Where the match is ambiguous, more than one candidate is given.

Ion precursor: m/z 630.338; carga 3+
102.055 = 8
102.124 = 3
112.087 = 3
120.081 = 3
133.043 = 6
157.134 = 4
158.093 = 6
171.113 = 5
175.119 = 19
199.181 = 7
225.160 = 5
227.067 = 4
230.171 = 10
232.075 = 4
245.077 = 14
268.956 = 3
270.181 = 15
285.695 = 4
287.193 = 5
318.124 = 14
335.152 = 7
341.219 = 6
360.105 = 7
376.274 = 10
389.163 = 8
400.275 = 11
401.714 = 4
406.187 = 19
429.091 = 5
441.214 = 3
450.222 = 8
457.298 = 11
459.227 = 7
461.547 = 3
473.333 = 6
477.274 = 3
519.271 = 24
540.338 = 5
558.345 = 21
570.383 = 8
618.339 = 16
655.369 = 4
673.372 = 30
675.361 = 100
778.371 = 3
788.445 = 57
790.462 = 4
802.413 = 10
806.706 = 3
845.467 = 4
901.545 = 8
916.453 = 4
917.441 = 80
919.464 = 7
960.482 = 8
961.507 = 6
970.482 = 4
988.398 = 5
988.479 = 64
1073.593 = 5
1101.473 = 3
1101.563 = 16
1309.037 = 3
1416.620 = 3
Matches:
1. [+229.1629]-GLGTDEDAIIGVLAC[+57.0215]R, 0.99
Modified residues: a TMT 6/10/11-plex tag on the N-terminus and carbamidomethylation on C15; Chemical formula: C77[13C]4H138N21[15N]O27S; Theoretical neutral mass: 1887.9927 Da; Share of listed intensity explained: 80%; Cleavages seen: 15 of 15; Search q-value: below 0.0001; Source protein: Annexin A4 (Anxa4, P55260); Residues: 29-44; Measured neutral mass: 1887.992 Da; Stretches of unproven order: none
Assignments:
| m/z | ion |
|---|---|
| 102.055 | imm(E) |
| 112.087 | imm(R-17) |
| 133.043 | imm(C(cam)) |
| 158.093 | y1-17 |
| 171.113 | int. LG |
| 175.119 | y1 |
| 227.067 | int. DE-18 |
| 230.171 | tag ion |
| 232.075 | int. AC[+57.0215] |
| 245.077 | int. DE |
| 270.181 | int. IGV |
| 287.193 | b1 |
| 318.124 | y2-17 |
| 335.152 | y2 |
| 341.219 | int. GVLA |
| 360.105 | int. DED |
| 389.163 | y3-17 |
| 400.275 | b2 |
| 406.187 | y3 |
| 457.298 | b3 |
| 519.271 | y4 |
| 540.338 | b4-18 |
| 558.345 | b4 |
| 618.339 | y5 |
| 673.372 | b5 |
| 675.361 | y6 |
| 788.445 | y7 |
| 802.413 | b6 |
| 917.441 | b7 |
| 960.482 | a8 |
| 988.479 | b8 |
| 1101.563 | b9 |

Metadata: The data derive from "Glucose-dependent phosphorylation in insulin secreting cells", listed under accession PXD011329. Sample source (organism): Rattus norvegicus. Sample details: strain: INS-1E; material: cell lysate; medium: Krebs-Ringer bicarbonate HEPES buffer; multiplexed conditions: high glucose 16.7 mM and low glucose 2.5 mM at 5, 30 and 60 min. The proteins were cleaved with trypsin. The mass spectrometer was LTQ Orbitrap Elite.